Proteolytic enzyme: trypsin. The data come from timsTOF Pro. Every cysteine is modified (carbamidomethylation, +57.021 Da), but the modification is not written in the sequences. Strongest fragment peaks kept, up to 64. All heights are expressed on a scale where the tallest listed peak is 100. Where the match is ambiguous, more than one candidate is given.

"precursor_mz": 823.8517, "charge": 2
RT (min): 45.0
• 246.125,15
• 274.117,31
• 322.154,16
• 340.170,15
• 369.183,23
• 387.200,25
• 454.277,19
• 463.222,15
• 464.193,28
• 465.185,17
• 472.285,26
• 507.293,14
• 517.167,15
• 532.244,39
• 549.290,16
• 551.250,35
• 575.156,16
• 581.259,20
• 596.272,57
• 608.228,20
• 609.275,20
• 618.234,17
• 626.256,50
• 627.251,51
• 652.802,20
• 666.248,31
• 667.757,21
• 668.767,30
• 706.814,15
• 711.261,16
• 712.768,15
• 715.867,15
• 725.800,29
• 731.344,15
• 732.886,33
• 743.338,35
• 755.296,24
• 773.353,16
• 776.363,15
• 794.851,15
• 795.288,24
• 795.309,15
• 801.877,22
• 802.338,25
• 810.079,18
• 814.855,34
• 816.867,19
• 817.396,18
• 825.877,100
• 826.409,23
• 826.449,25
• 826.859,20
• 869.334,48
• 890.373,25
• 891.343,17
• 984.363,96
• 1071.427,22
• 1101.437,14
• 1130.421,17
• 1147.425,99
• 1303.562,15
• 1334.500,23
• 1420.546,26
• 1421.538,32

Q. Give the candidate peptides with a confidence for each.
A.
1) LISWYDNEYGYSH	99%

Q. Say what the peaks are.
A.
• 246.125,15 [unknown]
• 274.117,31 [unknown]
• 322.154,16 [unknown]
• 340.170,15 [unknown]
• 369.183,23 [unknown]
• 387.200,25 [internal-ISW]
• 454.277,19 [unknown]
• 463.222,15 [unknown]
• 464.193,28 [unknown]
• 465.185,17 [unknown]
• 472.285,26 [unknown]
• 507.293,14 [unknown]
• 517.167,15 [unknown]
• 532.244,39 [unknown]
• 549.290,16 [unknown]
• 551.250,35 [unknown]
• 575.156,16 [unknown]
• 581.259,20 [unknown]
• 596.272,57 [unknown]
• 608.228,20 [unknown]
• 609.275,20 [unknown]
• 618.234,17 [unknown]
• 626.256,50 [y5]
• 627.251,51 [unknown]
• 652.802,20 [unknown]
• 666.248,31 [unknown]
• 667.757,21 [unknown]
• 668.767,30 [unknown]
• 706.814,15 [unknown]
• 711.261,16 [unknown]
• 712.768,15 [unknown]
• 715.867,15 [unknown]
• 725.800,29 [unknown]
• 731.344,15 [unknown]
• 732.886,33 [unknown]
• 743.338,35 [unknown]
• 755.296,24 [y6]
• 773.353,16 [unknown]
• 776.363,15 [unknown]
• 794.851,15 [unknown]
• 795.288,24 [unknown]
• 795.309,15 [unknown]
• 801.877,22 [unknown]
• 802.338,25 [unknown]
• 810.079,18 [unknown]
• 814.855,34 [precursor-H2O 2+]
• 816.867,19 [unknown]
• 817.396,18 [unknown]
• 825.877,100 [unknown]
• 826.409,23 [unknown]
• 826.449,25 [unknown]
• 826.859,20 [unknown]
• 869.334,48 [y7]
• 890.373,25 [unknown]
• 891.343,17 [unknown]
• 984.363,96 [y8]
• 1071.427,22 [unknown]
• 1101.437,14 [unknown]
• 1130.421,17 [unknown]
• 1147.425,99 [y9]
• 1303.562,15 [unknown]
• 1334.500,23 [unknown]
• 1420.546,26 [y11]
• 1421.538,32 [y11 iso1]

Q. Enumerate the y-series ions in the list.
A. y5, y6, y7, y8, y9 and y11.

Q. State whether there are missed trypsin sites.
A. None present.